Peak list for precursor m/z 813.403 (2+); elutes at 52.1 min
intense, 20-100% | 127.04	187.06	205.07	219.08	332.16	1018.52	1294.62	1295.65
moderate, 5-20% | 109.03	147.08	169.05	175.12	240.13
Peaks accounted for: y1+ 175.12; y8+ 1018.52; y10+ 1294.62; b2+ 219.08; b3+ 332.16
Call: M[Oxidation]AIFEPQEVQYVR [probable]
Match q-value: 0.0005 | Protein match: Galactose oxidase, putative (AFUA_7G06820, Q4WH00) | Observed mass: 1624.791 Da | Residues the ladder does not order: M1-A2, F4-E5, P6-V12

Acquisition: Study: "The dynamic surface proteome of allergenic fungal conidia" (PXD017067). The digesting enzyme was trypsin. Note that the instrument was Q Exactive.